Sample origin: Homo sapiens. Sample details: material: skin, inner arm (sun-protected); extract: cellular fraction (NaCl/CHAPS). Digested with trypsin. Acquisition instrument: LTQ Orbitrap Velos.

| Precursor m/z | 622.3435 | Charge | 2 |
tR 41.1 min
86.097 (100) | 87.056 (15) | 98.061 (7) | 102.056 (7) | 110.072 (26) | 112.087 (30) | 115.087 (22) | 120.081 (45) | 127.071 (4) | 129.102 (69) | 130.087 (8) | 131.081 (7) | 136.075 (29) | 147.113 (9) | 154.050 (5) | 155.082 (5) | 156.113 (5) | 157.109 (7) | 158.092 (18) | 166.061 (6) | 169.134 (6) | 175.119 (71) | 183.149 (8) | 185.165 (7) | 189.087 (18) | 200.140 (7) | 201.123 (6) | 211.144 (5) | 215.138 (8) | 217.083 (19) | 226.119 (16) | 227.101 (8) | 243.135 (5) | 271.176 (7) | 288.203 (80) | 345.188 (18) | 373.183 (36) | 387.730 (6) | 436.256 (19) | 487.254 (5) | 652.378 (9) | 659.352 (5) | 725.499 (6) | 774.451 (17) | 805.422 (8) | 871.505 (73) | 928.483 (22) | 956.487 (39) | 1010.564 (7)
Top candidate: SERPPIFEIR (0.98)
Modifications: none | Bond coverage: 5 of 9 | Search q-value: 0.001 | From protein: Prolow-density lipoprotein receptor-related protein 1 (LRP1, Q07954) | Residues: 784-793 | Taxon: Homo sapiens | Measured neutral mass: 1242.672 Da | Order not fixed by the main ion series: S1-E2, P5-E8
Assigned peaks: 86.097 (imm(L/I)) | 102.056 (imm(E)) | 112.087 (imm(R-NH3)) | 120.081 (imm(F)) | 157.109 (y1-H2O) | 158.092 (y1-NH3) | 175.119 (y1) | 183.149 (int. PI-CO) | 189.087 (a2) | 211.144 (int. PI) | 215.138 (int. EI-CO) | 217.083 (b2) | 243.135 (int. EI) | 271.176 (y2-NH3) | 288.203 (y2) | 345.188 (a3) | 373.183 (b3) | 387.730 (y6^2) | 436.256 (y7^2) | 487.254 (int. PIFE) | 774.451 (y6) | 871.505 (y7) | 956.487 (b8)